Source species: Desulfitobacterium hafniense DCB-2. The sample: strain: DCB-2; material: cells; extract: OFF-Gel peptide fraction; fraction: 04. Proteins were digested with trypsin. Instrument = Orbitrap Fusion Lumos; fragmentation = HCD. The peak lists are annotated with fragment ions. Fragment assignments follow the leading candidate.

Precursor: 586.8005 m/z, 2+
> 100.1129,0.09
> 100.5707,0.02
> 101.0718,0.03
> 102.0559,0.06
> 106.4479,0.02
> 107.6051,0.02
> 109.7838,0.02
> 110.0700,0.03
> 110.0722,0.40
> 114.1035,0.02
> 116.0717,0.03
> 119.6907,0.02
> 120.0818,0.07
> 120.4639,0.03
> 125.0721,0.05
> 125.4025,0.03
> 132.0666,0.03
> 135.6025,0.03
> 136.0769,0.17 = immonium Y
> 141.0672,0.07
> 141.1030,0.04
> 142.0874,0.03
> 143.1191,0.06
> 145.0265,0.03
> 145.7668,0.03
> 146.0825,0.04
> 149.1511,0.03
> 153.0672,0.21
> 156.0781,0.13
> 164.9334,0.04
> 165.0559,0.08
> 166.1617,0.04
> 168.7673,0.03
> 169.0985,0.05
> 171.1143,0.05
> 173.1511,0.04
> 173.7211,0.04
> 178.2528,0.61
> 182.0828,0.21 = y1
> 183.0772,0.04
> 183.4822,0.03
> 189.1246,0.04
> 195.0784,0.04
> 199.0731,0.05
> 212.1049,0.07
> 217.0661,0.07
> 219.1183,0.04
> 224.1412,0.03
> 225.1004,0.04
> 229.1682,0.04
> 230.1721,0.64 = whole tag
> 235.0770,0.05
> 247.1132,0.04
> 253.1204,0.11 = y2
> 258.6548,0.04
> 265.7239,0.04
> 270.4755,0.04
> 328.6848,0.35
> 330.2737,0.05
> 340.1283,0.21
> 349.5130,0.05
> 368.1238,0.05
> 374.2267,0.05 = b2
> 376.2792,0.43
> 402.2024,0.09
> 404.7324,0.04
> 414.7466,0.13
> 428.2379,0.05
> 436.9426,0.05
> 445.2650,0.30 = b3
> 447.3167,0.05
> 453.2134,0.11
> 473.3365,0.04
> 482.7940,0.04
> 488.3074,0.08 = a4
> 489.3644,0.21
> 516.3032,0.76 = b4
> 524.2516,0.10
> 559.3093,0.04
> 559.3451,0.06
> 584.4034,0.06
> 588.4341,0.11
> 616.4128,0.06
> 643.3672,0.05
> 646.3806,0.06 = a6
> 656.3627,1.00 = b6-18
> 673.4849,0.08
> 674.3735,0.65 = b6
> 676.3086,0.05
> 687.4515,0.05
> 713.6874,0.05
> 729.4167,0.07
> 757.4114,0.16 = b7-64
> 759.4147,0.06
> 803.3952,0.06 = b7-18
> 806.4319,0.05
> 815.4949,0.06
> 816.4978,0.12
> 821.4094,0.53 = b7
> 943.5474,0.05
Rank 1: (+229.16)-GSAAASM(+15.99)VAY
Match confidence: confident
Modified residues: a TMT 6/10/11-plex tag on the N-terminus and oxidation on M7; Theoretical neutral mass: 1171.5746 Da; Bonds covered: 7 of 9; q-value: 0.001; From protein: DNA polymerase III subunit alpha (Dhaf_2410, B8FTK4); Neutral mass: 1171.586 Da; Peptide ends: one end was not made by the enzyme; Order not fixed by the main ion series: G1-S2, A5-S6